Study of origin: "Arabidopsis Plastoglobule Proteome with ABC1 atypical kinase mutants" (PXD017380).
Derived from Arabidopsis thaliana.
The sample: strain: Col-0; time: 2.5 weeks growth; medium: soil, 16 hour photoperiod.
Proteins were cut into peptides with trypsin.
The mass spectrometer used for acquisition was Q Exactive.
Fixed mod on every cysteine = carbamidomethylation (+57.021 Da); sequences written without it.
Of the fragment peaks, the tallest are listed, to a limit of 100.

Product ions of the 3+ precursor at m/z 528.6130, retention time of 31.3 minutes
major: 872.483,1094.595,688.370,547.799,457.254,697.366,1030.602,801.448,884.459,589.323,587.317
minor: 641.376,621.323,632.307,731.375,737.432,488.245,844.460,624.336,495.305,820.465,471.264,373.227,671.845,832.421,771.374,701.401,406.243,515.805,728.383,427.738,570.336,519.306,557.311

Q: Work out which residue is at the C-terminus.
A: Lysine [K].

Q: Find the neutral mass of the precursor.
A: 1582.817 Da. Working: subtract the proton mass 1.00728 from the m/z, then multiply by 3.

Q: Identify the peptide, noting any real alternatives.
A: GALTM[+15.9949]PLM[+15.9949]IEGYKK, probability 0.99

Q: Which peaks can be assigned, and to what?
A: {"624.336": "y5", "737.432": "y6 +I", "884.459": "y7 +M[+15.9949]", "1094.595": "y9 +PL", "547.799": "y9^2+", "621.323": "y10^2+ +M[+15.9949]", "671.845": "y11^2+ +T", "728.383": "y12^2+ +L", "820.465": "y7-64", "1030.602": "y9-64", "515.805": "y9-64^2+", "589.323": "y10-64^2+", "471.264": "int PLM[+15.9949]I"}

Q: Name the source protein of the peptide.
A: Tocopherol O-methyltransferase, chloroplastic (VTE4, Q9ZSK1), residues 321 to 334; the same sequence is also encoded elsewhere (other genes: 4).

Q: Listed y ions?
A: y5, y6, y7, y9, y10, y11 and y12.

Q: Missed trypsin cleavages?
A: The enzyme failed to cut after K13, giving a count of 1.

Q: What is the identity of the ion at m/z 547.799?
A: m/z 547.799 is identified as y9^2+, representing the last 9 residues (PLMIEGYKK), charge 2+.